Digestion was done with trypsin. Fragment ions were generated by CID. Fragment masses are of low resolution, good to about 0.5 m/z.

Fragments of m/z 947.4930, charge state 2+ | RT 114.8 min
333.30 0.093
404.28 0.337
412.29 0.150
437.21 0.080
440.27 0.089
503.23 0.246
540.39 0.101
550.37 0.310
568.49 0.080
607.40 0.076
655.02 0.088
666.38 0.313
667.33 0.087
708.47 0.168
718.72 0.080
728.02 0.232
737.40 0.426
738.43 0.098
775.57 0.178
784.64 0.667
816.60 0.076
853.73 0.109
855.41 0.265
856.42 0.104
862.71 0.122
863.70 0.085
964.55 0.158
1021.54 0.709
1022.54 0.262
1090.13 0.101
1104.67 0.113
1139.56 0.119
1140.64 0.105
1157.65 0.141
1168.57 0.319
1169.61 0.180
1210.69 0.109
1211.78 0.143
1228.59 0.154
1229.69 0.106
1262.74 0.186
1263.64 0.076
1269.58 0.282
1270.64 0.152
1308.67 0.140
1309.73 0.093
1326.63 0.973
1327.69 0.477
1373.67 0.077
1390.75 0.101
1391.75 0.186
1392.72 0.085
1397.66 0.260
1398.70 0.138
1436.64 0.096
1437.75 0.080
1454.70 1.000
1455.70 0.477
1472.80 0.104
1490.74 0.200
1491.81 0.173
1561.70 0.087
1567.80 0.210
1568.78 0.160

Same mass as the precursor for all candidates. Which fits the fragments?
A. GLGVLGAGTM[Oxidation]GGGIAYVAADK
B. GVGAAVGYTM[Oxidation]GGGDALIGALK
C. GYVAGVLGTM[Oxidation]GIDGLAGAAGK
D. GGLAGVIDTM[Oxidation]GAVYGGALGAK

A fits best. Matched fragment ions of the b and y series: 23 for A, 0 for B, 3 for C and 4 for D.

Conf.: high, 99%
Assigned peaks:
y16	1454.70
y14	1326.63
y11	1021.54
y17++	784.64
y14 isotope	1327.69
y16 isotope	1455.70
y7	737.40
y4	404.28
y12	1168.57
y6	666.38
b7-H2O	550.37
y13	1269.58
b10-H2O	855.41
y11 isotope	1022.54
y15	1397.66
y5	503.23
y16++	728.02
y17	1567.80
b17	1490.74
b16	1391.75
y12 isotope	1169.61
y17-H2O++	775.57
b17 isotope	1491.81
b9-H2O	708.47
y17 isotope	1568.78
y10	964.55
b15	1228.59
y13 isotope	1270.64
a5	412.29
b14	1157.65
y14-H2O	1308.67
y15 isotope	1398.70
y19++	862.71
b14-H2O	1139.56
b15-H2O	1210.69
b15 isotope	1229.69
b14-H2O isotope	1140.64
b17-H2O	1472.80
b10-H2O isotope	856.42
a7	540.39
y7 isotope	738.43
y16-H2O	1436.64
y14-H2O isotope	1309.73
y3	333.30
b5	440.27
y14-H2O++	655.02
y6 isotope	667.33
b18	1561.70
b16 isotope	1392.72
y16-H2O++	718.72
b7	568.49
b16-H2O	1373.67
b8-H2O	607.40